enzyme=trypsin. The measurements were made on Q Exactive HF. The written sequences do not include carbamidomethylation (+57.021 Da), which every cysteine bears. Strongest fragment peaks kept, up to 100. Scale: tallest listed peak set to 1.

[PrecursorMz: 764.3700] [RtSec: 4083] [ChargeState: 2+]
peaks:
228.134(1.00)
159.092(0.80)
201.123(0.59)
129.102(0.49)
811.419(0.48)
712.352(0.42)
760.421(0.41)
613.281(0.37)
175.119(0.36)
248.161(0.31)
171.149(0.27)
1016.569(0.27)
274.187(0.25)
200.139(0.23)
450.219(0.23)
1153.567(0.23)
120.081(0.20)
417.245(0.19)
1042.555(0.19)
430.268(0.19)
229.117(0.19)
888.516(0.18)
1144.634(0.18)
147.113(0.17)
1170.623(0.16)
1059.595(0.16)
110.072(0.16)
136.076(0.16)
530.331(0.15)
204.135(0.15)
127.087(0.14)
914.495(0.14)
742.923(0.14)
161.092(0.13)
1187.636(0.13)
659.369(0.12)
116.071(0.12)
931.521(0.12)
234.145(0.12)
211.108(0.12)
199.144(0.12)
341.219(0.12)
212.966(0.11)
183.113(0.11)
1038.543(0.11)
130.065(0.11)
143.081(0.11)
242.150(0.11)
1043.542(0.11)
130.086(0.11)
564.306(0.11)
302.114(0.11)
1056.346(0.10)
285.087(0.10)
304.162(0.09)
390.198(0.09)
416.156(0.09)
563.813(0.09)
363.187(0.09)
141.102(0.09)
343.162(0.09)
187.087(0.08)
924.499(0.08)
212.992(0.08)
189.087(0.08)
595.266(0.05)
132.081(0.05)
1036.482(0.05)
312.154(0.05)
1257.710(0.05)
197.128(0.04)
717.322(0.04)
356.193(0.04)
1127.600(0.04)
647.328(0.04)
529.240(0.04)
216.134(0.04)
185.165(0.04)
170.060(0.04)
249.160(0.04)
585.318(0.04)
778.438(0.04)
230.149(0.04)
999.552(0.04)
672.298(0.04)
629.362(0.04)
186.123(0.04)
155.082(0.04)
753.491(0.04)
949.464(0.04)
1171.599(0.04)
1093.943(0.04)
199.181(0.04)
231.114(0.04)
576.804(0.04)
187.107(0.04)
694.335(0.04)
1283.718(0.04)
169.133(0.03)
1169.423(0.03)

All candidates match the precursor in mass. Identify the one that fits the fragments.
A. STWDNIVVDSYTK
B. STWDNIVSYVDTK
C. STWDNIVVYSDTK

STWDNIVVYSDTK (C). Counting the matched b and y ions gives 10 for A, 10 for B and 12 for C.

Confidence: very high
Matched peaks: 147.113: y1, 248.161: y2, 363.187: y3, 450.219: y4, 613.281: y5, 712.352: y6, 811.419: y7, 924.499: y8, 1038.543: y9, 1153.567: y10, 189.087: b2, 717.322: b6, 129.102: y1-18, 130.086: y1-17, 230.149: y2-18, 595.266: y5-18, 694.335: y6-18, 161.092: a2, 343.162: DNI internal, 416.156: WDN internal, 529.240: WDNI internal, 136.076: imm(Y), 159.092: imm(W)